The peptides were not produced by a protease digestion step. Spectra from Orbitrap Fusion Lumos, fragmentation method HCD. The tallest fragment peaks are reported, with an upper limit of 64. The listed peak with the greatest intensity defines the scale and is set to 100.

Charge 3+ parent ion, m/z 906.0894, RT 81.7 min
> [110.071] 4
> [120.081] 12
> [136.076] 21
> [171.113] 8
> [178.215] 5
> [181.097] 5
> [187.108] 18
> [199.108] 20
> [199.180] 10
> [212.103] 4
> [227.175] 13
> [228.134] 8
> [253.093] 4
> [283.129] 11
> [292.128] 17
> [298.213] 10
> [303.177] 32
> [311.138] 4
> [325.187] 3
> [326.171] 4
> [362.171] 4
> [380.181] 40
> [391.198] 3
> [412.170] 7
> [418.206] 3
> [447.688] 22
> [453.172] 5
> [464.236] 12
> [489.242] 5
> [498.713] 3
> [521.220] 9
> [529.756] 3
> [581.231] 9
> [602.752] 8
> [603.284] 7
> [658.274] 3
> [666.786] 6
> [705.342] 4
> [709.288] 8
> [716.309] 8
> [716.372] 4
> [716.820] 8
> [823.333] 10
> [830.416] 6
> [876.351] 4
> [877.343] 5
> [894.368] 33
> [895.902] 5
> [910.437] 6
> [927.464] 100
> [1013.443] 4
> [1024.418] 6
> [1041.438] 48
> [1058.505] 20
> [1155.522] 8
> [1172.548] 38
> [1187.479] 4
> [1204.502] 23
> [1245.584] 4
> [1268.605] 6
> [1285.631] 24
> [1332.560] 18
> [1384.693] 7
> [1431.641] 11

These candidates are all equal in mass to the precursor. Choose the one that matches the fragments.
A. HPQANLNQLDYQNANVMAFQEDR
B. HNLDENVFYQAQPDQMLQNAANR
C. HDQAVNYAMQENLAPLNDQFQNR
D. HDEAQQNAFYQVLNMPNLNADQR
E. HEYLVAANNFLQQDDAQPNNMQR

D
Count of matched b and y ions: 0 for A, 0 for B, 1 for C, 28 for D and 2 for E.

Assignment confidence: very strong
Fragment annotation:
110.07	imm H
120.08	imm F
136.08	imm Y
212.10	int PN
228.13	int QV
253.09	b2
292.13	int YQ
303.18	y2
311.14	int FY
325.19	int PNL
391.20	int YQV
412.17	b7^2
418.21	y3
447.69	b8^2
453.17	b4
464.24	y8^2
489.24	y4
521.22	b9^2
529.76	y9^2
581.23	b5
602.75	b10^2
603.28	y5
658.27	b11-17^2
666.79	b11^2
709.29	b6
716.37	y6
823.33	b7
830.42	y7
876.35	b8-18
877.34	b8-17
894.37	b8
910.44	y8-17
927.46	y8
1013.44	a9
1024.42	b9-17
1041.44	b9
1058.51	y9
1155.52	y10-17
1172.55	y10
1187.48	b10-17
1204.50	b10
1268.61	y11-17
1285.63	y11
1332.56	b11
1384.69	y12
1431.64	b12